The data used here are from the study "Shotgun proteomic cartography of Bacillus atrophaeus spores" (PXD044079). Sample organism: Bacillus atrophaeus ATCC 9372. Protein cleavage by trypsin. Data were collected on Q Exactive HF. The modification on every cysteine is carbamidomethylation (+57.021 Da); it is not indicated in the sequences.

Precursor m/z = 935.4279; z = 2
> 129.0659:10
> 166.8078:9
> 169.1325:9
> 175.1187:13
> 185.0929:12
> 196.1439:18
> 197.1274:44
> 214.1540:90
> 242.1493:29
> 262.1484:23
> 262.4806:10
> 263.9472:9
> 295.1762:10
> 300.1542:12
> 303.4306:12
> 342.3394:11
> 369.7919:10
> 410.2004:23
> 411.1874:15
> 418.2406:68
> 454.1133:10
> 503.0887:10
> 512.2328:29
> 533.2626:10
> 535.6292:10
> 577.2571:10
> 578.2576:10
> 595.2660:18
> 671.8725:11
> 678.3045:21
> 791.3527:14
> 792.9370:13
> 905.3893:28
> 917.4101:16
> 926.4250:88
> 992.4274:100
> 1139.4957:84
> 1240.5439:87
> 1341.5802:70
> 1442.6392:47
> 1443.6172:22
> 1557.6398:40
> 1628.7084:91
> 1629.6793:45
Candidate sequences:
- QIADTTTFSNEEDGVSR - secure, 99%
Chemical formula: C76H120N22O33; Calculated monoisotopic mass: 1868.8388 Da; Share of listed intensity explained: 70%; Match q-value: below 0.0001; From protein: Phosphatase (BATR1942_03195, A0ABN3Z705); Protein positions: 246-262; Organism: Bacillus atrophaeus; Measured neutral mass: 1868.841 Da
Peak assignments:
> 129.0659:10 unassigned
> 166.8078:9 unassigned
> 169.1325:9 unassigned
> 175.1187:13 y1
> 185.0929:12 unassigned
> 196.1439:18 unassigned
> 197.1274:44 unassigned
> 214.1540:90 a2
> 242.1493:29 b2
> 262.1484:23 y2
> 262.4806:10 unassigned
> 263.9472:9 unassigned
> 295.1762:10 b3-H2O
> 300.1542:12 internal IAD
> 303.4306:12 unassigned
> 342.3394:11 unassigned
> 369.7919:10 unassigned
> 410.2004:23 b4-H2O
> 411.1874:15 b4-NH3
> 418.2406:68 y4
> 454.1133:10 unassigned
> 503.0887:10 unassigned
> 512.2328:29 b5-NH3
> 533.2626:10 y5
> 535.6292:10 unassigned
> 577.2571:10 unassigned
> 578.2576:10 unassigned
> 595.2660:18 unassigned
> 671.8725:11 unassigned
> 678.3045:21 unassigned
> 791.3527:14 y7
> 792.9370:13 unassigned
> 905.3893:28 y8
> 917.4101:16 unassigned
> 926.4250:88 precursor-H2O^2
> 992.4274:100 y9
> 1139.4957:84 y10
> 1240.5439:87 y11
> 1341.5802:70 y12
> 1442.6392:47 y13
> 1443.6172:22 unassigned
> 1557.6398:40 unassigned
> 1628.7084:91 y15
> 1629.6793:45 unassigned